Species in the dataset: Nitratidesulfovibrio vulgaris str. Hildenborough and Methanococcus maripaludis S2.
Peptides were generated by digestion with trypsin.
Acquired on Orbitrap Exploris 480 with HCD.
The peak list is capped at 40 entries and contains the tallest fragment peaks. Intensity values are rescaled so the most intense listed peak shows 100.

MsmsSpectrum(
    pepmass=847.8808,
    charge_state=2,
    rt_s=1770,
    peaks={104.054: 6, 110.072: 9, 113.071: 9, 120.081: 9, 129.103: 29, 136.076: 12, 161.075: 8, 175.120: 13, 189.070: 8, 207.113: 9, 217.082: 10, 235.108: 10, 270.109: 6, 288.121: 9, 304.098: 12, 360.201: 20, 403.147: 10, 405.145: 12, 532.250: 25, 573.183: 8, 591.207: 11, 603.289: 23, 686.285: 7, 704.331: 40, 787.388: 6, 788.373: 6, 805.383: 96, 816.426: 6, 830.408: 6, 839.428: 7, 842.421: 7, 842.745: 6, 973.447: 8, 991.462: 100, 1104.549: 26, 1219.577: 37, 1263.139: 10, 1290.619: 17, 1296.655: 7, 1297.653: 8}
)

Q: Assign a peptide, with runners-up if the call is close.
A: GMDTADLWTTAGDNAR
P(correct): 99%
Close rivals: none in contention

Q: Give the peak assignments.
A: 104.054 = imm M, 161.075 = a2, 175.120 = y1, 189.070 = b2, 217.082 = internal DT, 270.109 = internal DTA-H2O, 288.121 = internal DTA, 304.098 = b3, 360.201 = y3, 403.147 = internal DTAD, 405.145 = b4, 532.250 = y5, 591.207 = b6, 603.289 = y6, 686.285 = b7-H2O, 704.331 = y7, 805.383 = y8, 973.447 = y9-H2O, 991.462 = y9, 1104.549 = y10, 1219.577 = y11, 1290.619 = y12

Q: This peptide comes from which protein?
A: Hydrolase, TatD family (DVU_3202, Q725L1, Nitratidesulfovibrio vulgaris), residues 253 to 268.